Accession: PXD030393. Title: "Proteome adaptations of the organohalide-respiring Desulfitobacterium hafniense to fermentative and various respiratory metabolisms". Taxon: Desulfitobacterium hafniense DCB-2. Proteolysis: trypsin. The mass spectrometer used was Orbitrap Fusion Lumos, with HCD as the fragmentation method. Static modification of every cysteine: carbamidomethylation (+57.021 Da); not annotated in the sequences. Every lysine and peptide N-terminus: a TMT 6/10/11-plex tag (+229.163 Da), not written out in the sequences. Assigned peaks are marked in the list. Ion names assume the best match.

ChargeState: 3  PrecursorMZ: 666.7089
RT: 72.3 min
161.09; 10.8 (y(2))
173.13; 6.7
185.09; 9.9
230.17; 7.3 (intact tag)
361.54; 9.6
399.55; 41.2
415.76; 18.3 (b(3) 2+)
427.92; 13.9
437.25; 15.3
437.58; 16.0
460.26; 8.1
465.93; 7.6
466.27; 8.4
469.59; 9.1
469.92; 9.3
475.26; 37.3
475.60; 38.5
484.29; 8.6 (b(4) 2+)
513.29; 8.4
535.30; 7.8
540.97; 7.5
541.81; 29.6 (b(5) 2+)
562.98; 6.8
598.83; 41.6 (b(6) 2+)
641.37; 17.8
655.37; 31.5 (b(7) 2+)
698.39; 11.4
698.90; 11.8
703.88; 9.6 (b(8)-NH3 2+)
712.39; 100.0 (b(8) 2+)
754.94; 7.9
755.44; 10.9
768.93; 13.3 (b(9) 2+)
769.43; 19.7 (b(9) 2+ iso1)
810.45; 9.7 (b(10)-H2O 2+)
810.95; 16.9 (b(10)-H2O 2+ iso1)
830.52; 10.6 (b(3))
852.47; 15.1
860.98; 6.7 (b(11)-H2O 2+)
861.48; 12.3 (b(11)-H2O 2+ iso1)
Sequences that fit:
1. QKDHDNLNITTVAA, 99%
Elemental formula: C80[13C]8H146N22[15N]2O28 | Precursor error: +5.1 ppm | Share of listed intensity explained: 51% | Backbone bonds with an ion: 8 of 13 | From protein: Peptidoglycan-binding LysM (Dhaf_2242, B8FSR2) | Residues: 158-171 | Organism: Desulfitobacterium hafniense | Cleavage: one end was not made by the enzyme | Order not fixed by the main ion series: Q1-D3, T10-V12